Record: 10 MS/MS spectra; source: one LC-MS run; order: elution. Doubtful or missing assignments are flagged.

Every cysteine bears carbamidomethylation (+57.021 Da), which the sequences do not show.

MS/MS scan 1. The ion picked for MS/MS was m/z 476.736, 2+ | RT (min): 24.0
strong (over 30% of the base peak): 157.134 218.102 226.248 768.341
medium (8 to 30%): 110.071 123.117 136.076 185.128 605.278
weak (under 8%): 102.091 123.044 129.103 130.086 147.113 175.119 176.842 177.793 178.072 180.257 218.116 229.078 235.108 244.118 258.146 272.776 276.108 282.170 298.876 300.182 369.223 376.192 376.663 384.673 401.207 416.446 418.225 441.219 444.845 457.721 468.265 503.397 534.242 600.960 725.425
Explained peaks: 147.113 (y1 +K); 534.242 (y4 +EEE); 605.278 (y5 +A); 768.341 (y6 +Y); 384.673 (y6^2); 441.219 (y7^2 +L); 185.128 (b2 +AL); 129.103 (y1-H2O); 130.086 (y1-NH3); 258.146 (y2-H2O); 157.134 (a2); 235.108 (int(YA)); 136.076 (imm Y)
Proposed peptide: ALYAEEEK, strong
Modified residues: none | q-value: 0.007

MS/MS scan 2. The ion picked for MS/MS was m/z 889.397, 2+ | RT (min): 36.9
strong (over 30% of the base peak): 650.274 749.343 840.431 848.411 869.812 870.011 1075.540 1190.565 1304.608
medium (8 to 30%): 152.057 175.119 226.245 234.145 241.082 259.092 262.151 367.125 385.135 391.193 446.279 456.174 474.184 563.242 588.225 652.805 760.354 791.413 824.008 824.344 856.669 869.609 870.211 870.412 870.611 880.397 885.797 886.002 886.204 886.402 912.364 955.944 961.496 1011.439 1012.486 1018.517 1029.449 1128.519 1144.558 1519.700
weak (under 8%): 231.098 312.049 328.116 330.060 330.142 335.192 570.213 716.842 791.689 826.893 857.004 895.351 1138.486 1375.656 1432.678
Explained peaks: -
Proposed peptide: no reliable match

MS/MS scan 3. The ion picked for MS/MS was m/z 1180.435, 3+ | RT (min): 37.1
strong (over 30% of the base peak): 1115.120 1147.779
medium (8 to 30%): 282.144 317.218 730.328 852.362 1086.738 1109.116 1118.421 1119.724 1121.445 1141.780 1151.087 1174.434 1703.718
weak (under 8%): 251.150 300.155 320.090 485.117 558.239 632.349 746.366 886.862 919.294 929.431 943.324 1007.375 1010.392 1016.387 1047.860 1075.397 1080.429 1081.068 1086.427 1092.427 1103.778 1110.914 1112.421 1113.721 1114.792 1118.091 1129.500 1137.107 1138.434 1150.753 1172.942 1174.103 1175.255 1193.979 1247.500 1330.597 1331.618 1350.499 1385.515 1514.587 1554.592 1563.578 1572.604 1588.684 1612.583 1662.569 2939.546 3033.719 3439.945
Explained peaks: -
Proposed peptide: unidentified

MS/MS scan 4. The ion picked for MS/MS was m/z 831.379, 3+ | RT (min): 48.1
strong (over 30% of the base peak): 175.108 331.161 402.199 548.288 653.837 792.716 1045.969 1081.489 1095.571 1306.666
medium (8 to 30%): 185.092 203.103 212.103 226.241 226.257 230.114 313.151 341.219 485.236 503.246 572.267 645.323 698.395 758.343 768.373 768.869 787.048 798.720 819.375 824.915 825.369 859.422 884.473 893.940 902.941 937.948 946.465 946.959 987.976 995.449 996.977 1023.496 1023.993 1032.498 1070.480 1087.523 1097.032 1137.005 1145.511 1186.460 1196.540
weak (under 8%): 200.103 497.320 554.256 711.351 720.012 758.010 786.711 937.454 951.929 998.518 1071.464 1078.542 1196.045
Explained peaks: -
Proposed peptide: none found

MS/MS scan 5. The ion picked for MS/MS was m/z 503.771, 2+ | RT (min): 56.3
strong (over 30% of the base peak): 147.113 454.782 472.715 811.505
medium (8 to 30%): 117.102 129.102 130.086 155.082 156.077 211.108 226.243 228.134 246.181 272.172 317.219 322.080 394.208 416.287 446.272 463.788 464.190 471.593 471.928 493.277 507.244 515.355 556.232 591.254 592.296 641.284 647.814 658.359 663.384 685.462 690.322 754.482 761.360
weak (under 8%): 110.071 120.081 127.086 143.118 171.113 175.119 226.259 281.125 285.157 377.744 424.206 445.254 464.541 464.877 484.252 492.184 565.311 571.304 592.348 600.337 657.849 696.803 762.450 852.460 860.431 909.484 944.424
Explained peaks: 147.113 (y1 +K); 246.181 (y2 +V); 317.219 (y3 +A); 416.287 (y4 +V); 171.113 (b2 +LG); 129.102 (y1-H2O); 130.086 (y1-NH3); 143.118 (a2)
Proposed peptide: LGDGTM[Oxidation]VAVK, moderate

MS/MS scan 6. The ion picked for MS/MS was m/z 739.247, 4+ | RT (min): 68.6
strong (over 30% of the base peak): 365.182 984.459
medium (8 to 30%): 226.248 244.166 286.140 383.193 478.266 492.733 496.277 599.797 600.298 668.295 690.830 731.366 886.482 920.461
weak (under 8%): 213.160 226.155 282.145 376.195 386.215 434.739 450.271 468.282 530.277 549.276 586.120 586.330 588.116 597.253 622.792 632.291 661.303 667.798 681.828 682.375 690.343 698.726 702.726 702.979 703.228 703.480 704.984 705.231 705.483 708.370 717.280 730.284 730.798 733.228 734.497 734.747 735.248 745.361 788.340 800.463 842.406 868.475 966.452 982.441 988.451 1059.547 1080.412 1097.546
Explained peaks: -
Proposed peptide: unassigned

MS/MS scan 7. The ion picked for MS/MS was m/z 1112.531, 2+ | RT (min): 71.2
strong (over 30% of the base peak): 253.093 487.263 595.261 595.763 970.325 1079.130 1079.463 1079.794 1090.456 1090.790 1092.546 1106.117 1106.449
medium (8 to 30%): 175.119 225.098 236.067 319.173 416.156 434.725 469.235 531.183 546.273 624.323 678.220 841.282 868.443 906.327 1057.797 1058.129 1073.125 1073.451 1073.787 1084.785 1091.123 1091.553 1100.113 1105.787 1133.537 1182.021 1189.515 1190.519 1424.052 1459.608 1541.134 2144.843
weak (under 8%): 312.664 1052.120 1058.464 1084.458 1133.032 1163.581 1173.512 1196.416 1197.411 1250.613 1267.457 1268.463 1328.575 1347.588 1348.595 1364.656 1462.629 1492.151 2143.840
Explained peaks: -
Proposed peptide: not identified

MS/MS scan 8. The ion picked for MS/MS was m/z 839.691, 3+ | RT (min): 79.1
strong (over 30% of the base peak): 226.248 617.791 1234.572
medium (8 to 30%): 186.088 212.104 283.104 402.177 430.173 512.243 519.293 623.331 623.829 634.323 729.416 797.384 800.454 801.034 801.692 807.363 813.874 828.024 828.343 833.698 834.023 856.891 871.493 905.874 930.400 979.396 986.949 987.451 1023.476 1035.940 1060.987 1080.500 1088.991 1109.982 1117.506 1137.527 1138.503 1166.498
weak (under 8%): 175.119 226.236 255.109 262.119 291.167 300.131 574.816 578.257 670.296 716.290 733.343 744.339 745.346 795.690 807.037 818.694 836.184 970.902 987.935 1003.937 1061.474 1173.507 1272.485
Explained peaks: -
Proposed peptide: no reliable match

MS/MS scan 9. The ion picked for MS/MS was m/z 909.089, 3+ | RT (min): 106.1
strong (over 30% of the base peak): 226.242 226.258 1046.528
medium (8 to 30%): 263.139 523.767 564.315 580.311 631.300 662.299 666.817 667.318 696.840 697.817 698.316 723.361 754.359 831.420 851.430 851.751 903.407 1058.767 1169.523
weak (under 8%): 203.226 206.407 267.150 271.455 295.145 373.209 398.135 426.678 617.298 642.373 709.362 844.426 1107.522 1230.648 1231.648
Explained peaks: -
Proposed peptide: unidentified

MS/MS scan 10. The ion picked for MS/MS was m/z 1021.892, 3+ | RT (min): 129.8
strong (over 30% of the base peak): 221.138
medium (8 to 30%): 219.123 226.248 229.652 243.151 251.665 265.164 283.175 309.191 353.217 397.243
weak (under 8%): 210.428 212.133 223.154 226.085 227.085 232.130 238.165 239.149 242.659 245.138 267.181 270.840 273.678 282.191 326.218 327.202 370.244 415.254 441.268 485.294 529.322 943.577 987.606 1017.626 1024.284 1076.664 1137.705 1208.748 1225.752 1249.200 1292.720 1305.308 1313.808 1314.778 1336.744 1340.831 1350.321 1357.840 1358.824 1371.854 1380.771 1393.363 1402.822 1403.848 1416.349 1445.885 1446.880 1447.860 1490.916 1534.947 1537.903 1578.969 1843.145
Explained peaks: -
Proposed peptide: unassigned

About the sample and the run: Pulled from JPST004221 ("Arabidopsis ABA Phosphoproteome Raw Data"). The sample material stems from Arabidopsis thaliana. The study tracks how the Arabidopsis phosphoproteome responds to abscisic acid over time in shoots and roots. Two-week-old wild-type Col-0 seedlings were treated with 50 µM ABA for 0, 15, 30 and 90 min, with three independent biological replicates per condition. The sample: strain: Col-0; genotype: wild type; material: shoot; treatment: abscisic acid (ABA); dose: 50 µM; time: 90 min; extract: phosphopeptide enrichment (HAMMOC). Proteolysis: trypsin. Mass spectrometer Q Exactive, fragmentation HCD.